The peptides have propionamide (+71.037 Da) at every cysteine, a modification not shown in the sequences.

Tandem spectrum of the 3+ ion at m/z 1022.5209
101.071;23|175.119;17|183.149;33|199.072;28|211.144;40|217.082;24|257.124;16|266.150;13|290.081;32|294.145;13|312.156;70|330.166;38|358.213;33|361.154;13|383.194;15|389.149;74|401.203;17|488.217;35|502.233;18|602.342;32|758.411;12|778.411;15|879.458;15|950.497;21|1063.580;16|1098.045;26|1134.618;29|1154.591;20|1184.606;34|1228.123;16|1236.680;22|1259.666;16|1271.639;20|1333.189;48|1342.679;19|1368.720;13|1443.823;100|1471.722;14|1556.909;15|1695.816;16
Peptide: ESLAPLFIGTEIVSHEASPQEIDAWVAR 0.90
Elemental formula: C138H213N35O44
Calculated mass: 3064.5506 Da
Precursor error: -3.2 ppm
Share of listed intensity explained: 59%
Neutral mass: 3064.541 Da
Order taken from the database: E1-S2, P5-L6, G9-V13, S14-H15, P19-D23, A24-A27
Peak assignments: 175.119 y1, 602.342 y5, 1184.606 y10, 1271.639 y11, 1342.679 y12, 1471.722 y13, 1695.816 y15, 1098.045 y20++, 1154.591 y21++, 1228.123 y22++, 1333.189 y24++, 1368.720 y25++, 950.497 y26+++, 217.082 b2, 330.166 b3, 401.203 b4, 758.411 b7, 199.072 b2-H2O, 312.156 b3-H2O, 383.194 b4-H2O, 183.149 internal-PL-CO, 211.144 internal-PL, 358.213 internal-PLF, 101.071 Q immonium

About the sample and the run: The digesting enzyme was trypsin. Spectrometer: Q Exactive.